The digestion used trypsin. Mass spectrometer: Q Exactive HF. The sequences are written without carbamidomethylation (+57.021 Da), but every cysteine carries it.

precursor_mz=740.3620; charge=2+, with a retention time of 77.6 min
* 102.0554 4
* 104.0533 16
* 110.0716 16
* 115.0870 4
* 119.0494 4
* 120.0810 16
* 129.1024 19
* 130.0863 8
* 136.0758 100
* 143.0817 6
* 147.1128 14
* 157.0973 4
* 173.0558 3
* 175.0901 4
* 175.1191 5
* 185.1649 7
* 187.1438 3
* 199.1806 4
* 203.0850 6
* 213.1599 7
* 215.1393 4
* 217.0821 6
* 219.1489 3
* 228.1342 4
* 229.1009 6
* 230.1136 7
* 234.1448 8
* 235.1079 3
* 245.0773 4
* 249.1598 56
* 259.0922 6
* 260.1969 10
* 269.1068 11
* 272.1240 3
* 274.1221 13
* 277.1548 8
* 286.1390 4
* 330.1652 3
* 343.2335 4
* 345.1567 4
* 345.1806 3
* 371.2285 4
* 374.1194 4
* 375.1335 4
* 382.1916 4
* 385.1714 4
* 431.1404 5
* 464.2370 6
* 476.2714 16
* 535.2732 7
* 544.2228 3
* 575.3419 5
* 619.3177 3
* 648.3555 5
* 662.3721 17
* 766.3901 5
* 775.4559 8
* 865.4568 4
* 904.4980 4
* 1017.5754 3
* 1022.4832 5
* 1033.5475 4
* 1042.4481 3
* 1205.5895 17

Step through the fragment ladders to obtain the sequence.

Precursor (2+) at m/z 740.3620: neutral mass 1478.709 Da.

y ladder, starting at 19.018 for water plus a proton, read from the C-terminus:
y1 147.1128: +128.0950 = K
y2 234.1448: +87.0320 = S
y4 464.2370: +230.0922 = a gap that fits E + T, or M + V (order open)
y5 535.2732: +71.0362 = A
y6 648.3555: +113.0823 = L/I
y(n) 1022.4832: +374.1277 = a stretch that the mass alone does not identify
The gap from the last y ion to the whole peptide (MH+) is 457.23, which corresponds to a stretch that the mass alone does not identify

b series, N-terminal residue first, counted from a proton (1.007):
b2 143.0817: +142.0744 = maybe A + A
b3 274.1221: +131.0404 = M
b4 345.1567: +71.0346 = A

From b 345.1567, y 1022.4832 and the neutral mass: 113.08 = L/I

What the steps support is <gap 142.0744>MAL<gap 374.1277>LA<gap 230.0922>SK; they leave the rest open. Mass does not tell L from I, so L stands for either.

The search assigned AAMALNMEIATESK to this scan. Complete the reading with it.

The gap of 142.0744 is AA, calculated 142.074.
The gap of 374.1277 is NME, calculated 374.126.
The gap of 230.0922 is TE, calculated 230.090.
Total: 1478.711 Da calculated, 1478.709 Da from the precursor.

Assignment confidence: firm
Ion assignments: y1 = 147.1128; y2 = 234.1448; y4 = 464.2370; y5 = 535.2732; y6 = 648.3555; y9 = 1022.4832; b2 = 143.0817; b3 = 274.1221; b4 = 345.1567; y1-H2O = 129.1024; y1-NH3 = 130.0863; y3-H2O = 345.1806; a2 = 115.0870; Imm-E = 102.0554; Imm-M = 104.0533